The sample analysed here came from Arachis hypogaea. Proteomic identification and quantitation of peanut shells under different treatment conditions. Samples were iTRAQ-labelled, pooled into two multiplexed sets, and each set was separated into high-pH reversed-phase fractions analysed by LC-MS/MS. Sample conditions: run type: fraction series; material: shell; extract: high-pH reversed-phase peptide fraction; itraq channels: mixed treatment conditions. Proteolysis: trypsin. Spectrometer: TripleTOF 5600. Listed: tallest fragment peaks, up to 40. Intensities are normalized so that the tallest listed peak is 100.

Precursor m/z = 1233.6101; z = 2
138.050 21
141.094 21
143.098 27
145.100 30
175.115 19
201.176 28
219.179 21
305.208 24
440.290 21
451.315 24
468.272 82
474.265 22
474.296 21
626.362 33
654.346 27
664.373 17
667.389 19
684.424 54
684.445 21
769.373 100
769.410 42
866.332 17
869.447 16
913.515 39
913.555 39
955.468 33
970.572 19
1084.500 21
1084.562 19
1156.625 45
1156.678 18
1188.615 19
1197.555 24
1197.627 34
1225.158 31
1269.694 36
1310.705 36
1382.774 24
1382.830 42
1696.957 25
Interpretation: (itraq8)-YWDWELINETQPIWLR
Match confidence: near certain, 99%
Lower-ranked matches: none found
Elemental formula: C111[13C]7H168N27[15N]O30; Mass error: -25.5 ppm; Explained intensity: 42%; Residues whose order the peaks leave open: N8-E9, T10-Q11, P12-R16
Fragment matches: b1 468.27, a2 626.36, b2 654.35, y5-NH3 667.39, y5 684.42, b3 769.37, y7 913.52, b4 955.47, b5 1084.50, y9 1156.63, y10 1269.69, y11 1382.77